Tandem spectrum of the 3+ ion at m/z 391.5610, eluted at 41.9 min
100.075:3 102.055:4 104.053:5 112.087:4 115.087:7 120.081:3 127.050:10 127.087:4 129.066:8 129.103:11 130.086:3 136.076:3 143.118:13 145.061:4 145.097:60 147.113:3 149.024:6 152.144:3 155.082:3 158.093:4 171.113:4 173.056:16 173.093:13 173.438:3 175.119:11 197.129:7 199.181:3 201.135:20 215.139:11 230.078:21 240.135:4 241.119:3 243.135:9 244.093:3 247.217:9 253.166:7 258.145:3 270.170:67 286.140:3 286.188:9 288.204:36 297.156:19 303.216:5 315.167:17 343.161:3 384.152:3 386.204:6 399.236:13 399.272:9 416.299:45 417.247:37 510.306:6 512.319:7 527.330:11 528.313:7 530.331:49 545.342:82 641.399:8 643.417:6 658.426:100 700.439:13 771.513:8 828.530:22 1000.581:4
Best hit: TAGDGLIELRK
Probability: 99%
Next best: none in contention
Mods: none
Calculated monoisotopic mass: 1171.6561 Da
Precursor mass error: +4.3 ppm
Cleavages seen: 8 of 10
Source protein: Prohibitin 1 (PHB1, P35232)
Protein positions: 230-240
Stretches of unproven order: T1-A2, G3-D4
Explained peaks:
100.075 3 n/a
102.055 4 Imm-E
104.053 5 n/a
112.087 4 Imm-R-NH3
115.087 7 n/a
120.081 3 n/a
127.050 10 n/a
127.087 4 n/a
129.066 8 AG internal
129.103 11 y(1)-H2O
130.086 3 y(1)-NH3
136.076 3 n/a
143.118 13 GL-CO internal
145.061 4 GD-CO internal
145.097 60 a(2)
147.113 3 y(1)
149.024 6 n/a
152.144 3 n/a
155.082 3 b(2)-H2O
158.093 4 n/a
171.113 4 GL internal
173.056 16 GD internal
173.093 13 b(2)
173.438 3 n/a
175.119 11 n/a
197.129 7 n/a
199.181 3 n/a
201.135 20 n/a
215.139 11 IE-CO internal
230.078 21 GDG internal
240.135 4 n/a
241.119 3 n/a
243.135 9 IE internal
244.093 3 AGD internal
247.217 9 n/a
253.166 7 n/a
258.145 3 n/a
270.170 67 n/a
286.140 3 DGL internal
286.188 9 y(2)-NH3
288.204 36 n/a
297.156 19 n/a
303.216 5 y(2)
315.167 17 n/a
343.161 3 GDGL internal
384.152 3 b(5)-H2O
386.204 6 n/a
399.236 13 ELR internal
399.272 9 y(3)-NH3
416.299 45 y(3)
417.247 37 n/a
510.306 6 n/a
512.319 7 IELR internal
527.330 11 y(4)-H2O
528.313 7 y(4)-NH3
530.331 49 n/a
545.342 82 y(4)
641.399 8 y(5)-NH3
643.417 6 n/a
658.426 100 y(5)
700.439 13 n/a
771.513 8 y(6)
828.530 22 y(7)
1000.581 4 y(9)

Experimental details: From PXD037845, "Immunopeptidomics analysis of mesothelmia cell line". Sample: Homo sapiens. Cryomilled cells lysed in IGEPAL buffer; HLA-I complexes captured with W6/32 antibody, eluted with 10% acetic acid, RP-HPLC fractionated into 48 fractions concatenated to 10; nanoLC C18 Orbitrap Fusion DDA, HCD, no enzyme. These are peptides measured without any protease digest. The data come from Orbitrap Fusion.